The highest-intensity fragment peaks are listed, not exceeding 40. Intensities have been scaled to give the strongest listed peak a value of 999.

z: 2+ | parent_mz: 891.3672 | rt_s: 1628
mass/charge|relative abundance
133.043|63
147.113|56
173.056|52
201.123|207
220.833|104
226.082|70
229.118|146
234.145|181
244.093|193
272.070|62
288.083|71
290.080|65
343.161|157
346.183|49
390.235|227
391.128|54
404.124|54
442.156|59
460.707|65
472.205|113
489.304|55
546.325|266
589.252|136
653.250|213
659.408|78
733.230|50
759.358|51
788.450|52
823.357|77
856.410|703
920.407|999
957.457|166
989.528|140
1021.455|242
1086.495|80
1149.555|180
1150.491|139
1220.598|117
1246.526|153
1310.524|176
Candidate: DINEC[Carbamidomethyl]ETPGIC[Carbamidomethyl]M[Oxidation]NGR 99%
Mods: carbamidomethylation on C5, carbamidomethylation on C11 and oxidation on M12; Elemental formula: C68H112N22O28S3; Calculated mass: 1780.7179 Da; Matched intensity: 72%; Bond coverage: 9 of 14; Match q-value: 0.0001; Precursor neutral mass: 1780.720 Da; Order not fixed by the main ion series: D1-I2, G9-I10, C11-M12, N13-R15
Marked peaks: immonium C(cam) (133.04); a_2 (201.12); int. NE-H2O (226.08); b_2 (229.12); int. NE (244.09); int. EC[Carbamidomethyl]-H2O (272.07); int. EC[Carbamidomethyl] (290.08); b_3 (343.16); y_3 (346.18); int. C[Carbamidomethyl]ET (391.13); int. NEC[Carbamidomethyl] (404.12); y_8++ (460.71); b_4 (472.21); y_5-CH4SO (589.25); y_5 (653.25); y_7-CH4SO (759.36); y_7 (823.36); y_8-CH4SO (856.41); y_8 (920.41); y_9-CH4SO (957.46); y_9 (1021.46); y_10-CH4SO (1086.50); y_10 (1150.49); y_11-CH4SO (1246.53); y_11 (1310.52)

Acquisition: Derived from Homo sapiens. The digesting enzyme was trypsin. The mass spectrometer was Q Exactive.